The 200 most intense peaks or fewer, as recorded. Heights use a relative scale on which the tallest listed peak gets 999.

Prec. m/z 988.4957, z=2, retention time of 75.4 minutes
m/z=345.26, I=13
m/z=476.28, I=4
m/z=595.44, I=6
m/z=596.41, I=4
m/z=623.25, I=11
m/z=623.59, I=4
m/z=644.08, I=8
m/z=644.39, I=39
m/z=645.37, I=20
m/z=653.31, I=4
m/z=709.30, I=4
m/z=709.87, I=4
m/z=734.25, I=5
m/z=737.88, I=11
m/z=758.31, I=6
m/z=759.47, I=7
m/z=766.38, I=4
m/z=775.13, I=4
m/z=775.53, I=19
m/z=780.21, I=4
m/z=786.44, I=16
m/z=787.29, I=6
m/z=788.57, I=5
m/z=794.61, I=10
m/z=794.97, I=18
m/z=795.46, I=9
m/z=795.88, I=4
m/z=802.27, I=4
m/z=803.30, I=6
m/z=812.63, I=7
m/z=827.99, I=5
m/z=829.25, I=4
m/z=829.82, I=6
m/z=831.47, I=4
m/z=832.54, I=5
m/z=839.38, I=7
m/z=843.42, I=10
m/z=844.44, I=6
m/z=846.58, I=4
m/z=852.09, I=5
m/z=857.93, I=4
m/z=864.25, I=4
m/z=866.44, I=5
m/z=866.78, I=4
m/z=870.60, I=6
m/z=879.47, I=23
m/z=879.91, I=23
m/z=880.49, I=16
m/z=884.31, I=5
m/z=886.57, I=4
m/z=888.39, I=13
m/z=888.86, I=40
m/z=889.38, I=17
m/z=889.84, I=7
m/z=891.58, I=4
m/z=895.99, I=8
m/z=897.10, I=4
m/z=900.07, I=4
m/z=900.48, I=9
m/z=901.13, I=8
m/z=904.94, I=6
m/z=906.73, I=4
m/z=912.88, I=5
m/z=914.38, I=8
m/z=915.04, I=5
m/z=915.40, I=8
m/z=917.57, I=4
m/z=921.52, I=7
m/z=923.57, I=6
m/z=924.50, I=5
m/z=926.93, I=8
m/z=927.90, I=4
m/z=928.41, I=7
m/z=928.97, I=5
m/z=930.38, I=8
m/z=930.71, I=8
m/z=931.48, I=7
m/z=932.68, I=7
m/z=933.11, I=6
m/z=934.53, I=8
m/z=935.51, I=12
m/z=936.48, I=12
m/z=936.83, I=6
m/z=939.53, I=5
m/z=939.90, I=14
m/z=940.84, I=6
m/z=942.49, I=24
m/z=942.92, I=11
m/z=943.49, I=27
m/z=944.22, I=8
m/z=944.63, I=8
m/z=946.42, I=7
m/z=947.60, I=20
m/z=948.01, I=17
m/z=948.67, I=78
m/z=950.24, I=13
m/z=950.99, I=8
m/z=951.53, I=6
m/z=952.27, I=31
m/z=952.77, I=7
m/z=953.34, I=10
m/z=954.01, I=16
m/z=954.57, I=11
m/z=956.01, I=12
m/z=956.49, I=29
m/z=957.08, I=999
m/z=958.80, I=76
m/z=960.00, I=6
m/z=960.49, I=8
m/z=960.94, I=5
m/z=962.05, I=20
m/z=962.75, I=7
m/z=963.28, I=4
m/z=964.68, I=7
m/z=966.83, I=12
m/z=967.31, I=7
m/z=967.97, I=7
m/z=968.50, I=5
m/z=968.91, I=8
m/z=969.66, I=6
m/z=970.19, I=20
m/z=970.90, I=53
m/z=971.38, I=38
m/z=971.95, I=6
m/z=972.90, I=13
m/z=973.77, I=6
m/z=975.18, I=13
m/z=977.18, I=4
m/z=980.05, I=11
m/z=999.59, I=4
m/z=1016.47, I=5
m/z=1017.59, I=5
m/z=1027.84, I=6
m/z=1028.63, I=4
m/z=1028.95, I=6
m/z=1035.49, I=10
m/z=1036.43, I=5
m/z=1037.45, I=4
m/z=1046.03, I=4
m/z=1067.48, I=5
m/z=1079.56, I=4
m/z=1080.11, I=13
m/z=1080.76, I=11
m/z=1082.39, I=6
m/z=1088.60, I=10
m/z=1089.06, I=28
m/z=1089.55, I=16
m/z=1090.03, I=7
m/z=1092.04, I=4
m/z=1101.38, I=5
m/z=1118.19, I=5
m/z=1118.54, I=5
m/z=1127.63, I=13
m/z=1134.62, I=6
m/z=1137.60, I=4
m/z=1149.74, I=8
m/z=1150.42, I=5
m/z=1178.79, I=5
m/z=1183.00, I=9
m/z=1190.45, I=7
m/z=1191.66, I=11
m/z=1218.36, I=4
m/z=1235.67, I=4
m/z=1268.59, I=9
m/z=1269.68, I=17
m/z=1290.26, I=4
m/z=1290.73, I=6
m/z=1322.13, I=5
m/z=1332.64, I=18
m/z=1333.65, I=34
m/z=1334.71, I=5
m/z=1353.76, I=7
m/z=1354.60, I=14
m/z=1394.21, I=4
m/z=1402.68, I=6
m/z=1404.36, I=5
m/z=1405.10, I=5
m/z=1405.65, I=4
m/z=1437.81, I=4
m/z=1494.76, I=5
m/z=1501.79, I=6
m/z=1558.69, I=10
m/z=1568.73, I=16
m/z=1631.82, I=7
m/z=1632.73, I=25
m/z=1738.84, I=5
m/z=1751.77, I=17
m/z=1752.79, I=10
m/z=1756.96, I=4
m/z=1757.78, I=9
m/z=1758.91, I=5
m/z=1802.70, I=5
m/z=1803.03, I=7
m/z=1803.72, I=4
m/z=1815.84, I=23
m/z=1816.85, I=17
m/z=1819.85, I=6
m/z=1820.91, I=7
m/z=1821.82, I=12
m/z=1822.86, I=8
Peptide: [+304.2071]-NGFYGVGM[+15.9949]ADALDAVR
P(correct): 90%
Modifications: a TMTpro tag on the N-terminus and oxidation on M8 | Molecular formula: C80[13C]7H135N21[15N]2O27S | Calculated monoisotopic mass: 1974.9794 Da | Error: -1.3 ppm | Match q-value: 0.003
Labelled peaks:
- y6, 644.39
- b6, 942.49
- a7, 971.38
- y6 iso1, 645.37

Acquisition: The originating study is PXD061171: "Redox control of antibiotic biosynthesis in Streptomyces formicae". Species: Streptomyces formicae. Experimental condition: material: whole-cell biomass; medium: SFM agar; time: 5 days growth. Digest: trypsin. These are CID spectra acquired on Orbitrap Eclipse. Fragment m/z values are accurate only to about 0.5.